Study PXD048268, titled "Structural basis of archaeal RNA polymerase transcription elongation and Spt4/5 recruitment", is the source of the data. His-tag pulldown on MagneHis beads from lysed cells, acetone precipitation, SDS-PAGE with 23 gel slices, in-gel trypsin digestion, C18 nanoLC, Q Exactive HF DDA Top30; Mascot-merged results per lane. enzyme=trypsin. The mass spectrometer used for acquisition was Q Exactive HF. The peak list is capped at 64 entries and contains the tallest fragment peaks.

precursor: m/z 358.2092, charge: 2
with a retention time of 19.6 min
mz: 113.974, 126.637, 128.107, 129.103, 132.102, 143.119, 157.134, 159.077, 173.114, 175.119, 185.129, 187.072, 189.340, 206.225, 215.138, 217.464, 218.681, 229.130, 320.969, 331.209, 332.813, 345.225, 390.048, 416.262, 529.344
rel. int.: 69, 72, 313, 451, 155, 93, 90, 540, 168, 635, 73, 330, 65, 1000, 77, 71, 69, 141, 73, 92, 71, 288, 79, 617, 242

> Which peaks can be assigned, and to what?
y1 175.119, y4 416.262, a2 159.077, b2 187.072, y3 345.225, y5 529.344, y2-NH3 229.130, internal AL-CO 157.134, internal AL 185.129

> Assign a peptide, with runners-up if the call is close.
DALAVAR, 98%

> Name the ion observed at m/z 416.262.
m/z 416.262 represents y4, namely the last 4 residues (AVAR), charge 1+.